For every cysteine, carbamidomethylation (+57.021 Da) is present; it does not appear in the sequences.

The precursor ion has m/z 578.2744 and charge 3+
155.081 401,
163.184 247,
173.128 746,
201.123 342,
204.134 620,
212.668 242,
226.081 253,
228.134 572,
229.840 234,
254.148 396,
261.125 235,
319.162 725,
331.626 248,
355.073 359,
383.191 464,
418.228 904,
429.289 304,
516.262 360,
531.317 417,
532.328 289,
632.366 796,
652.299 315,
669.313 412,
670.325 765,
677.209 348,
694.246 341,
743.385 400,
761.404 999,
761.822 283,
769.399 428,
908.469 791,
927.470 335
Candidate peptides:
1. ENYSAM[+15.9949]IFETIVDGK	0.99
Modified residues: oxidation on M6 | Molecular formula: C76H117N17O27S | Mass error: -0.7 ppm | Bonds covered: 7 of 14 | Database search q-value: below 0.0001 | From protein: Fatty acid synthase subunit beta (FAS1, P07149) | Protein positions: 1731-1745 | Taxon: Saccharomyces cerevisiae | Observed mass: 1731.801 Da
Assignments: 204.134 (y2), 226.081 (b2-H2O), 261.125 (int. M[+15.9949]I), 319.162 (y3), 418.228 (y4), 531.317 (y5), 632.366 (y6), 694.246 (b6-H2O), 743.385 (y7-H2O), 761.404 (y7), 908.469 (y8)

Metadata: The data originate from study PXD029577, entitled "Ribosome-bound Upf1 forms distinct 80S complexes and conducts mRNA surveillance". Source species: Saccharomyces cerevisiae. Sample details: method: Orbitrap Fusion Lumos, C-terminal FLAG tag dataset. Peptides were produced with trypsin as the protease.